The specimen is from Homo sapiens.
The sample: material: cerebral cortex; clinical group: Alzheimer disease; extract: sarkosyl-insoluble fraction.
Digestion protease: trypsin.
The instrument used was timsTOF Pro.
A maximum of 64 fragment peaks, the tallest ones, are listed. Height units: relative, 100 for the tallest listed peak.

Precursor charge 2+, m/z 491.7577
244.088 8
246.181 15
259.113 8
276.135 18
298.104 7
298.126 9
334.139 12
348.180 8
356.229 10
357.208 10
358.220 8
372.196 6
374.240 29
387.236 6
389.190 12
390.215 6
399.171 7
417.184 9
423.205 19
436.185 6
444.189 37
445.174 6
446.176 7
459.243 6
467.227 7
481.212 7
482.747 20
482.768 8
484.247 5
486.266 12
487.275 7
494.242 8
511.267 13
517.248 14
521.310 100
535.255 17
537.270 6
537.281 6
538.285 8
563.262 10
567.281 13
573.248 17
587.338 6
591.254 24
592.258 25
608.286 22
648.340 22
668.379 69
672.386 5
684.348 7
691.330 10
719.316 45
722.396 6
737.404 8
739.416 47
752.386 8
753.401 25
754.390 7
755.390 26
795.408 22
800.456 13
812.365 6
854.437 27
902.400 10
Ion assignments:
246.181 y2 +VK
374.240 y3 +Q
521.310 y4 +F
668.379 y5 +F
739.416 y6 +A
854.437 y7 +D
356.229 y3-18
722.396 y6-17
298.104 b3-17
444.189 b4-18
445.174 b4-17
591.254 b5-18
719.316 b6-18
482.747 precursor-18(2+)
276.135 FQ internal
334.139 DAF internal
423.205 FFQ internal
481.212 DAFF internal
494.242 AFFQ internal
Shortlist:
1. QDAFFQVK (secure)
Elemental formula: C46H67N11O13
Bond coverage: 6 of 7
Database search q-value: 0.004
Protein match: Delta(3,5)-Delta(2,4)-dienoyl-CoA isomerase, mitochondrial (ECH1, Q13011)
Measured neutral mass: 981.501 Da